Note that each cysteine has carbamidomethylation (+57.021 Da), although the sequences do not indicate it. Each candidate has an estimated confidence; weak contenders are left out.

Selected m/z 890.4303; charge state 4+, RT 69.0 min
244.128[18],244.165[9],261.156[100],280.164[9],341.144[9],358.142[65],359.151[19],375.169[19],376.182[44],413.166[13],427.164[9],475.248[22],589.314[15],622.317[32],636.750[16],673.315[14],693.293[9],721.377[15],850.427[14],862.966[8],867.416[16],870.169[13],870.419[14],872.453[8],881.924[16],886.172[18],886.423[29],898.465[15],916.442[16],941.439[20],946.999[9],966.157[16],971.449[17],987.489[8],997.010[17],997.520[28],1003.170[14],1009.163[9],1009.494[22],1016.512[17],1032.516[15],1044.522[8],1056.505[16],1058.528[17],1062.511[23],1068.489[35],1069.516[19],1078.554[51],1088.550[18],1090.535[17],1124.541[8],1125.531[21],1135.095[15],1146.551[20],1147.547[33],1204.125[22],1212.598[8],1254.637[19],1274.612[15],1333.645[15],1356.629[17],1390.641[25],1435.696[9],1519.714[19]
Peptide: QVM[+15.9949]CESDSVTHLYTLVVRPDNTFEVFVDNK (prob. 0.90)
Molecular formula: C155H240N40O52S2
Error: +3.2 ppm
Intensity explained: 44%
Bonds covered: 12 of 29
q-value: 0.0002
Protein's organism: Phaeodactylum tricornutum
Residues whose order the peaks leave open: Q1-M3, C4-D7, S8-H11, T14-D20, N21-F23, N29-K30
What each peak is:
244.128[18] (y2-NH3),244.165[9] (unassigned),261.156[100] (y2),280.164[9] (unassigned),341.144[9] (unassigned),358.142[65] (b3-NH3),359.151[19] (y3-NH3),375.169[19] (b3),376.182[44] (y3),413.166[13] (unassigned),427.164[9] (unassigned),475.248[22] (y4),589.314[15] (unassigned),622.317[32] (y5),636.750[16] (b11-H2O++),673.315[14] (unassigned),693.293[9] (b12-H2O++),721.377[15] (y6),850.427[14] (y7),862.966[8] (unassigned),867.416[16] (unassigned),870.169[13] (unassigned),870.419[14] (unassigned),872.453[8] (unassigned),881.924[16] (unassigned),886.172[18] (prec-NH3++++),886.423[29] (prec-NH3++++ M+1),898.465[15] (y23+++),916.442[16] (unassigned),941.439[20] (unassigned),946.999[9] (unassigned),966.157[16] (unassigned),971.449[17] (unassigned),987.489[8] (unassigned),997.010[17] (y17++),997.520[28] (y17++ M+1),1003.170[14] (unassigned),1009.163[9] (unassigned),1009.494[22] (unassigned),1016.512[17] (unassigned),1032.516[15] (unassigned),1044.522[8] (unassigned),1056.505[16] (unassigned),1058.528[17] (unassigned),1062.511[23] (unassigned),1068.489[35] (unassigned),1069.516[19] (unassigned),1078.554[51] (y18++),1088.550[18] (unassigned),1090.535[17] (unassigned),1124.541[8] (unassigned),1125.531[21] (unassigned),1135.095[15] (y19++),1146.551[20] (unassigned),1147.547[33] (unassigned),1204.125[22] (unassigned),1212.598[8] (y10),1254.637[19] (unassigned),1274.612[15] (unassigned),1333.645[15] (unassigned),1356.629[17] (unassigned),1390.641[25] (unassigned),1435.696[9] (unassigned),1519.714[19] (unassigned)

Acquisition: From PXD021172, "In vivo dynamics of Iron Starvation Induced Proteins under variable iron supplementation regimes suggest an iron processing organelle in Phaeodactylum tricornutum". The sample was sourced from Phaeodactylum tricornutum. Recorded for this sample: material: cells. Digestion was done with trypsin. The spectra were recorded on Q Exactive Plus.